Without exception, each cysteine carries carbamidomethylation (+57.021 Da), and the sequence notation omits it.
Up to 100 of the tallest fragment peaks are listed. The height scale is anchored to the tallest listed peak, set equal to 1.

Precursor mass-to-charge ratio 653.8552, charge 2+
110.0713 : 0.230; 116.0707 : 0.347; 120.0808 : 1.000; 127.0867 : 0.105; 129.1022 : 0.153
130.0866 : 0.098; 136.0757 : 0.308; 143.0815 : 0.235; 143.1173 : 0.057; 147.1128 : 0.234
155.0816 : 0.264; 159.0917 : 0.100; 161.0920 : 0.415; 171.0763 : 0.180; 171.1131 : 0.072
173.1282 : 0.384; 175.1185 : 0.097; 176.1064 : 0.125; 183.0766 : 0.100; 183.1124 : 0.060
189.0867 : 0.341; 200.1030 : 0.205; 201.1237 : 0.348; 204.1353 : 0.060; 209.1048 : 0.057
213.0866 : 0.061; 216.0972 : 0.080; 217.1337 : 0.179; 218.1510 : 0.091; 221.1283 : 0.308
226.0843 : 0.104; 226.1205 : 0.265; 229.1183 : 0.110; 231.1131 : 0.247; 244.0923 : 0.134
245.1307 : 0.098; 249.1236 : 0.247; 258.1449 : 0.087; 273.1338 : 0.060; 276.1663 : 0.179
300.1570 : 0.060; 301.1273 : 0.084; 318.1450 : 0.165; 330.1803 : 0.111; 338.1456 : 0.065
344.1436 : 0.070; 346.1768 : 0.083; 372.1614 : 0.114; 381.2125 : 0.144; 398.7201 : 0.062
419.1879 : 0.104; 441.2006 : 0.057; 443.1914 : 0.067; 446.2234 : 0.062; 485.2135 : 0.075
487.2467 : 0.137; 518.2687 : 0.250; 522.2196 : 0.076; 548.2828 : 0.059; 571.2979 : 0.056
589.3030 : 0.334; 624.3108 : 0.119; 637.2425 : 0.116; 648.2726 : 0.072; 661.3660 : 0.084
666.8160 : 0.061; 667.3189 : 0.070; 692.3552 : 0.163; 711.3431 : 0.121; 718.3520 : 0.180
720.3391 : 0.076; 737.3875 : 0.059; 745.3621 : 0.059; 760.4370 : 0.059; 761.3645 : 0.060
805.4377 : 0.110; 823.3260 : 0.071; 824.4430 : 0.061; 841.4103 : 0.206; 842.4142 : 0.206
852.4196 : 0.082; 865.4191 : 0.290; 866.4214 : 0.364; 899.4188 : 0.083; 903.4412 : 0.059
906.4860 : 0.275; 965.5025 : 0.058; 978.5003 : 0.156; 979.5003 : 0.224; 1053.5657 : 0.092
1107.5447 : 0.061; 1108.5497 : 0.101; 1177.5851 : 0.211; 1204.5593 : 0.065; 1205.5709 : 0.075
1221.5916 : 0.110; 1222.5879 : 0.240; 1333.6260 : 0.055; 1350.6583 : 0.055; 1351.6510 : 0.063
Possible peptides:
1) GVPFTLTTVDTR [99%]
Mass error: +2.3 ppm; Share of listed intensity explained: 13%; Bond coverage: 5 of 11; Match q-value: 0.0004; Protein: Chloride intracellular channel protein 3 (CLIC3, A6QL90); Residues: 37-48; Precursor neutral mass: 1305.696 Da; Residues the ladder does not order: G1-F4, T7-D10
Annotated peaks: 120.0808 immonium F, 129.1022 a2, 175.1185 y1, 276.1663 y2, 692.3552 y6, 805.4377 y7, 906.4860 y8

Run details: Sample from Bos taurus. Sample details: strain: Holstein; material: rumen epithelium. Peptides were generated by digestion with trypsin. The peptide ions were fragmented by HCD; the mass spectrometer was Q Exactive HF.